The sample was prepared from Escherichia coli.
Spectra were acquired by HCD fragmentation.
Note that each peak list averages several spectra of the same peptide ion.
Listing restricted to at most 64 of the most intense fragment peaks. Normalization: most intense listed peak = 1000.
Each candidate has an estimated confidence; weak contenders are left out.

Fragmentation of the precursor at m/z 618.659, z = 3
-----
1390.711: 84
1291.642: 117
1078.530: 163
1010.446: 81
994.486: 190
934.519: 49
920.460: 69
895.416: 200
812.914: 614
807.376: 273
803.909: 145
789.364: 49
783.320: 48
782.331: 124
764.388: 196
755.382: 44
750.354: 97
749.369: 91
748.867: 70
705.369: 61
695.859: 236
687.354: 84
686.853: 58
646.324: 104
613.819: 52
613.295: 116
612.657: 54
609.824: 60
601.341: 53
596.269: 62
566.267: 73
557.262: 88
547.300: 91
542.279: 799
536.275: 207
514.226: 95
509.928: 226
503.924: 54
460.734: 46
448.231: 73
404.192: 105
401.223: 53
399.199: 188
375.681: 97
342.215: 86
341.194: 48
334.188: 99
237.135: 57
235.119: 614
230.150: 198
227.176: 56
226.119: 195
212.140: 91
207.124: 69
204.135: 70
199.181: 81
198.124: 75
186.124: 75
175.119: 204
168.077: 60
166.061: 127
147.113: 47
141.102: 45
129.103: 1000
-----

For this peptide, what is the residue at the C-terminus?
The residue is lysine (K).

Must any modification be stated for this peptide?
Yes; carboxymethylation on K17.

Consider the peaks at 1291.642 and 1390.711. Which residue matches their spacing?
Subtraction gives 99.069, which matches the residue mass of valine (V) (99.068).

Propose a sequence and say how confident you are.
{"TKPHVNVGTIGHVDHGK(cm)": "99%"}

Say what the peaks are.
212.14 (b2-18), 230.15 (b2), 334.19 (int. PHV), 375.68 (y6(2+)), 399.20 (y3), 404.19 (y7(2+)), 448.23 (int. PHVN), 460.73 (y8(2+)), 509.93 (y14(3+)), 514.23 (y4), 542.28 (y15(3+)), 547.30 (int. PHVNV), 596.27 (y5-17), 612.66 (precursor-18(3+)), 613.30 (y5), 646.32 (y12(2+)), 686.85 (y13-18(2+)), 687.35 (y13-18(2+) M+1), 695.86 (y13(2+)), 750.35 (y6), 755.38 (y14-18(2+)), 764.39 (y14(2+)), 789.36 (y7-18), 803.91 (y15-18(2+)), 807.38 (y7), 812.91 (y15(2+)), 920.46 (y8), 934.52 (b9), 1078.53 (y10), 1291.64 (y12), 1390.71 (y13)